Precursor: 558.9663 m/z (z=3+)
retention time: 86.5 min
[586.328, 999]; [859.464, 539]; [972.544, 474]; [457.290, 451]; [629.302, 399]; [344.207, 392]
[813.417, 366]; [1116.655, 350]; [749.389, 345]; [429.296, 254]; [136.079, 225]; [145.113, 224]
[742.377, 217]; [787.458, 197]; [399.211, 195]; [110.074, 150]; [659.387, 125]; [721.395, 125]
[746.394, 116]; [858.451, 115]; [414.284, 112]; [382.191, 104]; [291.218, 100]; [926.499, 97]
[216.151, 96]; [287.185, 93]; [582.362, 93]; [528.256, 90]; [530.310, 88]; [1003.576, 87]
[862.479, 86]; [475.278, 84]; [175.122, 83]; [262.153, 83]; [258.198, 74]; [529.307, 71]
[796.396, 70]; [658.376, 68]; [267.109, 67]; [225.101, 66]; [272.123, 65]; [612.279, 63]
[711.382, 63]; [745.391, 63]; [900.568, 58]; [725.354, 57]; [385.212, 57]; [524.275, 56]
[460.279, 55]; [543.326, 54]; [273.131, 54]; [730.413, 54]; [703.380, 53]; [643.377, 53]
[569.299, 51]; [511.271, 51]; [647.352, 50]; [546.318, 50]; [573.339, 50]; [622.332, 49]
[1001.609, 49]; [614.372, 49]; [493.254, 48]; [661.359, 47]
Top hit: [iTRAQ4plex]-AAGLEYLAITEHSR
Estimated confidence: almost certain
Mass error: -5.2 ppm
Share of listed intensity explained: 49%
Backbone bonds with an ion: 12 of 13
Order not shown by the fragments: A1-A2
What each peak is: 110.074 imm. H, 175.122 y(1), 262.153 y(2), 267.109 int. EH, 287.185 b(2), 344.207 b(3), 399.211 y(3), 429.296 a(4), 457.290 b(4), 528.256 y(4), 586.328 b(5), 612.279 y(5)-17, 629.302 y(5), 725.354 y(6)-17, 742.377 y(6), 749.389 b(6), 796.396 y(7)-17, 813.417 y(7), 862.479 b(7), 926.499 y(8)

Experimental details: Taxonomy: Acidithiobacillus ferrooxidans ATCC 53993. Conditions of this sample: strain: ATCC 53993; material: cells; itraq mix: control (114), adapted to 100 mM CdSO4 (115), 60 min shock in 75 mM CdSO4 (116). The proteins underwent trypsin digestion. Mass spectrometer: TripleTOF 5600.